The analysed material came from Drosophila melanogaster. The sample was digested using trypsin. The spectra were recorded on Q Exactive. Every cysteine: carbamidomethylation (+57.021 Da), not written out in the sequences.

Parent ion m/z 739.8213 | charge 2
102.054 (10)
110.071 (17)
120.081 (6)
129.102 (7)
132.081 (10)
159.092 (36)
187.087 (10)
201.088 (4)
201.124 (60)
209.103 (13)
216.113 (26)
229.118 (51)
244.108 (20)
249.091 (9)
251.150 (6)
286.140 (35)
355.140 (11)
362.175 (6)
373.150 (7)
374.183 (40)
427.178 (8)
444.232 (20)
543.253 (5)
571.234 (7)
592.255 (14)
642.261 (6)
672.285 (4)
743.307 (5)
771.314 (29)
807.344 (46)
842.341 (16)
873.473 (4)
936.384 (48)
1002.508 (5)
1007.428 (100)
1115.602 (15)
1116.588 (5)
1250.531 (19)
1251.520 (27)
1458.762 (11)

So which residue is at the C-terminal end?
Residue: phenylalanine (F).

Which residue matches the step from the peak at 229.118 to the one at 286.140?
For a gap of 57.022, the match is glycine (G), with residue mass 57.021.

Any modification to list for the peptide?
Modifications to report: none.

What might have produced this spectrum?
VEGWAESQSMHAF, secure

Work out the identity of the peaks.
374.183 is y3, 592.255 is y5, 807.344 is y7, 936.384 is y8, 1007.428 is y9, 1250.531 is y11, 229.118 is b2, 286.140 is b3, 543.253 is b5, 201.124 is a2, 201.088 is int(AE), 209.103 is int(HA), 216.113 is int(GW-CO), 244.108 is int(GW), 355.140 is int(EGW-H2O), 373.150 is int(EGW), 427.178 is int(SMHA), 102.054 is immonium E, 110.071 is immonium H, 120.081 is immonium F, 159.092 is immonium W

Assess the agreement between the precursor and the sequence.
-1.1 ppm, based on a calculated m/z of 739.8221.

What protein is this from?
Cytosol aminopeptidase (S-Lap1, Q9VSM6), residues 266 to 278; the same sequence is also encoded elsewhere (other genes: 1).